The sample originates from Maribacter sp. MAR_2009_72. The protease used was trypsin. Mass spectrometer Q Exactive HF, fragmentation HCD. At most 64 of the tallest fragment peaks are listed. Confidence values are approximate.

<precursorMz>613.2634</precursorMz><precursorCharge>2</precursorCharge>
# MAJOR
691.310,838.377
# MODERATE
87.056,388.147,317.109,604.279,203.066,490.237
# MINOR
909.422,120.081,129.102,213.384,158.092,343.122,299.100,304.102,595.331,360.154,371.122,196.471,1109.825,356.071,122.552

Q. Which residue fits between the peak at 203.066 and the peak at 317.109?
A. That is a gap of 114.043, so it matches asparagine (N) (residue mass 114.043).

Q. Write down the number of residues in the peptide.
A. It contains 12 residues.

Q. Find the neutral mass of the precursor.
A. The calculation (m/z − 1.00728) × 2 returns 1224.512 Da.

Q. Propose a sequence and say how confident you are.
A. SDNAFSNGNSGR, 99%

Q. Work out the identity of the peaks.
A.
y7 691.310
y8 838.377
imm. N 87.056
b4 388.147
b3 317.109
y6 604.279
b2 203.066
y5 490.237
y9 909.422
imm. F 120.081
y1-NH3 158.092
b3-H2O 299.100
a4 360.154
b4-NH3 371.122

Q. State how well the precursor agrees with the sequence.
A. By calculation the m/z is 613.2632, which means an error of +0.2 ppm.

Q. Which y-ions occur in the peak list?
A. y5, y6, y7, y8 and y9.